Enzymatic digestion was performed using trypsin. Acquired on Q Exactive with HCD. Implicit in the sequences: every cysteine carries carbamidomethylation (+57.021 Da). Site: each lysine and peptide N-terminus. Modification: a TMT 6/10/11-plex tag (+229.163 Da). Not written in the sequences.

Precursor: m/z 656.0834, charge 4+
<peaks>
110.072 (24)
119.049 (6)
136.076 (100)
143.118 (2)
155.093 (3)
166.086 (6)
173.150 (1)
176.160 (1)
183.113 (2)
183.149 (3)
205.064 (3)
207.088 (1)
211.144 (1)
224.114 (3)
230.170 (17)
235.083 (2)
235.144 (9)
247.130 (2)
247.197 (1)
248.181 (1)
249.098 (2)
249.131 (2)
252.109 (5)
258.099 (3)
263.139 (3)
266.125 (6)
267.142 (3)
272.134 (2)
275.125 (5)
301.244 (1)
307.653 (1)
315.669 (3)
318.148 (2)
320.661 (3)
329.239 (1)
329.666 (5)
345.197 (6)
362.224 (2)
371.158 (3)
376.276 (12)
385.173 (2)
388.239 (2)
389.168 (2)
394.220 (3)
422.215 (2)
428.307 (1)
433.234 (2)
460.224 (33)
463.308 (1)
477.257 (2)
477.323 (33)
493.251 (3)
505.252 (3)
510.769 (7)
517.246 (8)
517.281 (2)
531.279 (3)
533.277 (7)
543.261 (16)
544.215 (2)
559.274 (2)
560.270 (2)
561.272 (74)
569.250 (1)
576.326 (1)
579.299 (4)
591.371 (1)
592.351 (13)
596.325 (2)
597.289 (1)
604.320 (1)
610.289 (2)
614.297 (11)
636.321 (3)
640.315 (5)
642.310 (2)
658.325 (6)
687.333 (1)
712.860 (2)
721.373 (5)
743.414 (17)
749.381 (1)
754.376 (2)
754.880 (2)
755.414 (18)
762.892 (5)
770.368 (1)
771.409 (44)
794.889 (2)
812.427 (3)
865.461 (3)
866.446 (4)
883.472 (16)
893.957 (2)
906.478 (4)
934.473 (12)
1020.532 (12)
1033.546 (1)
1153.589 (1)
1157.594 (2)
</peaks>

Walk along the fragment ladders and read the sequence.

Neutral precursor mass: 2620.304 Da, from m/z 656.0834 at charge 4+.

Series: y; read from: C-terminus; start: water plus a proton (19.018):
y1 376.276: +357.258 = K(+229.16)
y2 477.323: +101.047 = T
y3 592.351: +115.028 = D
y4 755.414: +163.063 = Y
y5 883.472: +128.058 = Q
y6 1020.532: +137.060 = H
y7 1157.594: +137.062 = H
Intact peptide (MH+) less the final y ion: 1463.72 = an open gap

From the N-terminus, the b series, with one proton (1.007) as its origin:
b1 345.197: +344.190 = D with the terminal +229.16
b2 460.224: +115.027 = D
b3 561.272: +101.048 = T
b4 658.325: +97.053 = P
b5 771.409: +113.084 = L/I
b6 934.473: +163.064 = Y
b7 1033.546: +99.073 = V

Given the precursor mass, the b ion at 1033.546 and the y ion at 1157.594 break bonds that are 431.18 apart: an open gap

These steps get as far as DDTPLYV{431.18}HHQYDTK, leaving the gaps open. Read L as L or I.

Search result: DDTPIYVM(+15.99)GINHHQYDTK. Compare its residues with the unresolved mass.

431.18 = M(+15.99)GIN (calculated 431.184)
Whole peptide: calculated 2620.300 Da, measured 2620.304.

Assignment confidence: very strong
Ion assignments:
376.276: y(1)
477.323: y(2)
592.351: y(3)
755.414: y(4)
883.472: y(5)
1020.532: y(6)
510.769: y(6)++
1157.594: y(7)
579.299: y(7)++
636.321: y(8)++
721.373: y(10)++
794.889: y(11)++
345.197: b(1)
460.224: b(2)
561.272: b(3)
658.325: b(4)
771.409: b(5)
934.473: b(6)
1033.546: b(7)
865.461: y(5)-H2O
866.446: y(5)-NH3
433.234: y(5)-H2O++
712.860: y(10)-NH3++
762.892: y(11)-CH4SO++
543.261: b(3)-H2O
640.315: b(4)-H2O
533.277: a(3)
743.414: a(5)
906.478: a(6)
183.149: internal PI-CO
205.064: internal M(+15.99)G
211.144: internal PI
224.114: internal NH-CO
235.144: internal YV-CO
247.130: internal HH-CO
252.109: internal NH
263.139: internal YV
266.125: internal HQ
275.125: internal HH
318.148: internal M(+15.99)GI
389.168: internal NHH
422.215: internal GINH
544.215: internal HQYD
110.072: imm. H
136.076: imm. Y
230.170: cleaved tag